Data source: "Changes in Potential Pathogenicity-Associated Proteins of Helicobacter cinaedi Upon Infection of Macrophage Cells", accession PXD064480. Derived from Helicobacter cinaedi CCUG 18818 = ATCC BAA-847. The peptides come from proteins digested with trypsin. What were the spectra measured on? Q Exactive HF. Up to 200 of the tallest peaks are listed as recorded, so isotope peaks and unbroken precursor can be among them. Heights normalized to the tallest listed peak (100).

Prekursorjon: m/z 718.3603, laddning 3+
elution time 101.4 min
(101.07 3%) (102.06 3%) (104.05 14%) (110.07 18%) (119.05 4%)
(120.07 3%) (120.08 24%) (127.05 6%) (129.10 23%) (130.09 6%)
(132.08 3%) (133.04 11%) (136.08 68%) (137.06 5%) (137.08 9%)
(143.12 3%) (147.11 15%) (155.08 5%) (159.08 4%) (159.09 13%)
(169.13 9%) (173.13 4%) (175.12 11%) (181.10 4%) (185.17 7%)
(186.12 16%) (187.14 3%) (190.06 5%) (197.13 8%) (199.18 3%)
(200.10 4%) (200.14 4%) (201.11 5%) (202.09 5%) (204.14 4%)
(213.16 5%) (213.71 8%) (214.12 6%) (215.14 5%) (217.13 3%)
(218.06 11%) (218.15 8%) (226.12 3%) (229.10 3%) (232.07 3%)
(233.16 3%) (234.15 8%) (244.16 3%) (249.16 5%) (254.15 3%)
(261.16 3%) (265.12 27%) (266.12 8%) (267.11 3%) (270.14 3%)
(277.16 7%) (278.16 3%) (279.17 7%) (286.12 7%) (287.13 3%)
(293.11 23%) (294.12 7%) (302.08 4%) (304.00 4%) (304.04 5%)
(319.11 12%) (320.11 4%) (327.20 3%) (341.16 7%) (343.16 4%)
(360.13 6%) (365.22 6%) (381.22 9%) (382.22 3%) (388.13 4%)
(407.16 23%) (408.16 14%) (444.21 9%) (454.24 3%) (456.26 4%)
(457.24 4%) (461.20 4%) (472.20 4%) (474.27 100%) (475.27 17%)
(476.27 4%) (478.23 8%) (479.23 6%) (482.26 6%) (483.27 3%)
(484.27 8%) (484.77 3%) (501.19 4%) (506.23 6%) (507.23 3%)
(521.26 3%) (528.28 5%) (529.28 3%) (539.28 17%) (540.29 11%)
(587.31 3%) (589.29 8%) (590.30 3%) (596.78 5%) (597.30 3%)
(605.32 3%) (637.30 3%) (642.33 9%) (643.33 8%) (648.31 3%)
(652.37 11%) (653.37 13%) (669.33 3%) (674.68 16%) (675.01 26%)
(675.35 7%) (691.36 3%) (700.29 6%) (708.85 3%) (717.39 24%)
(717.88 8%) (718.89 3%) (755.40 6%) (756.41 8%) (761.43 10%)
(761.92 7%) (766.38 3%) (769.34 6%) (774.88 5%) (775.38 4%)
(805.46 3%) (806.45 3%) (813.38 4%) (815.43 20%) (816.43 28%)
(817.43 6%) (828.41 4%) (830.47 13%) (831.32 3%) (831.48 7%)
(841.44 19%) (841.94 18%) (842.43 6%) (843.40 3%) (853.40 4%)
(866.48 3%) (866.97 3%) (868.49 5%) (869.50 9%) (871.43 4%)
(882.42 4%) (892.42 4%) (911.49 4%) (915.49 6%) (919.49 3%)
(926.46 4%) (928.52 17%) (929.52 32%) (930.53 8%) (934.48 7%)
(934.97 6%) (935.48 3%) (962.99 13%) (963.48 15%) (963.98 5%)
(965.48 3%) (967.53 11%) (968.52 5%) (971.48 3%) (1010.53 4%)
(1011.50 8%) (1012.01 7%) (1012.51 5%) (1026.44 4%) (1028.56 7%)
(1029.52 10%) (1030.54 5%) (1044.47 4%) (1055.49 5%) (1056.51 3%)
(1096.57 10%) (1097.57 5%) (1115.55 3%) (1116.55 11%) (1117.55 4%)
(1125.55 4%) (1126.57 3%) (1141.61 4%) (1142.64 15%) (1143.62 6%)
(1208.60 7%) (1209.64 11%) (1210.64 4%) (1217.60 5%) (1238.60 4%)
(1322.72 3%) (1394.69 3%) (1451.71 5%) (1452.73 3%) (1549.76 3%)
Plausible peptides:
1. MPGWC(cam)AQLLEHIKDPTTR | 0.99
PTMs: carbamidomethylation on C5 | Calculated monoisotopic mass: 2152.0558 Da | Intensity explained: 30% | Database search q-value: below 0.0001 | Protein's organism: Helicobacter cinaedi | Precursor neutral mass: 2152.059 Da | Order not shown by the fragments: A6-Q7, I12-K13, P15-T17
Peak identities:
175.12 → y1
474.27 → y4
589.29 → y5
830.47 → y7
967.53 → y8
484.27 → y8 2+
1096.57 → y9
761.43 → y13 2+
841.44 → y14 2+
934.48 → y15 2+
962.99 → y16 2+
642.33 → y16 3+
674.68 → y17 3+
229.10 → b2
286.12 → b3
472.20 → b4
831.32 → b7
456.26 → y4-H2O
457.24 → y4-NH3
653.37 → y11-NH3 2+
201.11 → a2
444.21 → a4
341.16 → int(PGW)
360.13 → int(C(cam)AQ)
501.19 → int(PGWC(cam))
700.29 → int(PGWC(cam)AQ)
101.07 → Imm-Q
102.06 → Imm-E
104.05 → Imm-M
110.07 → Imm-H
133.04 → Imm-C(cam)
159.09 → Imm-W
475.27 → y4 isotope
476.27 → y4 2nd isotope
484.77 → y8 2+ isotope
590.30 → y5 isotope
675.01 → y17 3+ isotope
675.35 → y17 3+ 2nd isotope
831.48 → y7 isotope
841.94 → y14 2+ isotope
934.97 → y15 2+ isotope
1097.57 → y9 isotope
Further peaks fit a co-eluting peptide: YENVIYLGTFSK (2+), giving y1 147.11, y2 234.15, b2 293.11, y3 381.22, b3 407.16, y4 482.26, y5 539.28, y6 652.37, y7 815.43, y8 928.52